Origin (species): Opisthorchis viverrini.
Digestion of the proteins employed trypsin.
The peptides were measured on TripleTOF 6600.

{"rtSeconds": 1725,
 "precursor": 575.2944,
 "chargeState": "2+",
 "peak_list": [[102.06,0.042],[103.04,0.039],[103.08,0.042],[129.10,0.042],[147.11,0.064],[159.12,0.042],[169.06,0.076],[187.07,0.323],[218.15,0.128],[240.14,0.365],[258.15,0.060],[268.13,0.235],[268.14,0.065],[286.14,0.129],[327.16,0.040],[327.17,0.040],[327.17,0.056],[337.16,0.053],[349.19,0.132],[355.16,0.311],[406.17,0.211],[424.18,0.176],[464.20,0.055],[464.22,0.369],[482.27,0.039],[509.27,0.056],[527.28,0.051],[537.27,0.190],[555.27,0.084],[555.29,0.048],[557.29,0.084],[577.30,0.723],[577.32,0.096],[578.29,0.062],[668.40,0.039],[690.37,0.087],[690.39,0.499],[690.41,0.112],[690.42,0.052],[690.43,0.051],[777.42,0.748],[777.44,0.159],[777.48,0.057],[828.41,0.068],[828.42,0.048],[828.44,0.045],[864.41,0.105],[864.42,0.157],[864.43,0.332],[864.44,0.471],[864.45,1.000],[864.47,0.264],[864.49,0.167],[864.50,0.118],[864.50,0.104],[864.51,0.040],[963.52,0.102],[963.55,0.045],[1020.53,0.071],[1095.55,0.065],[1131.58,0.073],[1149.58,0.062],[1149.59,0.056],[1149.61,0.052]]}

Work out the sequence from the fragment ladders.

The precursor sits at m/z 575.2944 with charge 2+, so the neutral mass is 1148.574 Da.

Starting from water plus a proton (19.018), the y series reads from the C-terminus:
y1 147.11: +128.09 = K
y2 218.15: +71.04 = A
y3 349.19: +131.04 = M
y4 464.22: +115.03 = D
y5 577.30: +113.08 = L/I
y6 690.39: +113.09 = L/I
y7 777.42: +87.03 = S
y8 864.45: +87.03 = S
y9 963.52: +99.07 = V
y10 1020.53: +57.01 = G
Intact peptide (MH+) less the final y ion: 129.05 = E

Take a proton (1.007) as the start and read the b series from the N-terminus:
b(n) 187.07: +186.06 = a gap that could be W, or A + D, or E + G
b(n) 286.14: +99.07 = V

So the match is EGVSSILDMAK, and its mass works out to 1148.575 Da. The steps do not tell L from I, so the letters chosen there are not shown by the ladders.

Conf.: 99%
Annotation: 864.45: y(8), 777.42: y(7), 577.30: y(5), 690.39: y(6), 464.22: y(4), 187.07: b(2), 355.16: b(4)-H2O, 268.13: b(3)-H2O, 349.19: y(3), 286.14: b(3), 218.15: y(2), 963.52: y(9), 555.27: b(6)-H2O, 169.06: b(2)-H2O, 1020.53: y(10), 147.11: y(1), 1149.58: precursor, 258.15: a(3), 102.06: a(1), 129.10: y(1)-H2O, 482.27: y(9)^2+